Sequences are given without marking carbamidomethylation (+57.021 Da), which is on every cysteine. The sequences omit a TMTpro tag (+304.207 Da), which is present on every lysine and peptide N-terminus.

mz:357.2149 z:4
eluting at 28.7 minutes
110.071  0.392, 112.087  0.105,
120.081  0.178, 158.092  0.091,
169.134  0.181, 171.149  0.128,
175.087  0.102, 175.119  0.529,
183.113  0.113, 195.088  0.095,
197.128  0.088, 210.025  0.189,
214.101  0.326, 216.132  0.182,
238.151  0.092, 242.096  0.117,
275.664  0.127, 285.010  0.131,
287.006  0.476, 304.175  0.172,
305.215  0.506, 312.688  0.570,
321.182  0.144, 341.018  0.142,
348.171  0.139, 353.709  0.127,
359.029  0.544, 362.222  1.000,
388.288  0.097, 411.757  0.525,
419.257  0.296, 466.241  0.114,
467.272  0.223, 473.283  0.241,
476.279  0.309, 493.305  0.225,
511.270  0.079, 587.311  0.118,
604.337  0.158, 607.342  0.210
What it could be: {"NGQVVGHVRR": "very strong"}
Modified residues: only the fixed ones
Elemental formula: C54[13C]7H105N21[15N]2O16
Calculated monoisotopic mass: 1424.8285 Da
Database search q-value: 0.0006
Protein: Sarcosine dehydrogenase, mitochondrial (Sardh, Q99LB7)
Species: Mus musculus
Measured neutral mass: 1424.830 Da
Residues whose order the peaks leave open: G6-R9
Identified fragments: 175.119 = y1 +R, 312.688 = y5++, 362.222 = y6++ +V, 411.757 = y7++ +V, 419.257 = b1 +N, 476.279 = b2 +G, 604.337 = b3 +Q, 158.092 = y1-NH3, 275.664 = y4-NH3++, 607.342 = y5-NH3, 304.175 = y5-NH3++, 353.709 = y6-NH3++, 467.272 = y8-NH3++, 587.311 = b3-NH3, 195.088 = int(GH), 110.071 = immonium H, 112.087 = immonium R-NH3, 305.215 = whole tag

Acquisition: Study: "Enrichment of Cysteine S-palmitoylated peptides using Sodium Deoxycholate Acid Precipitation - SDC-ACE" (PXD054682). Organisms in this study: Acyrthosiphon pisum and Mus musculus. Carbonate membrane enrichment, NEM blocking of free cysteines, Lys-C/trypsin digestion, TMTpro labelling, SDC acid precipitation, DTT de-palmitoylation and iodoacetamide alkylation, high-pH RP fractionation into 20 fractions; nanoLC C18, Orbitrap Exploris 480, HCD. Conditions of this sample: material: tissue membrane protein fraction (pooled TMT mix of six tissues); tmt channels: kidney, heart, brain, liver, brown adipose tissue, white adipose tissue (2 replicates each), tissue mixture; extract: SDC-ACE enriched de-palmitoylated peptides; method: TMTpro labelling, high pH RP fractionation, Orbitrap Exploris 480, HCD; fraction: high pH fraction 04. Digestion: trypsin. Fragmentation = HCD.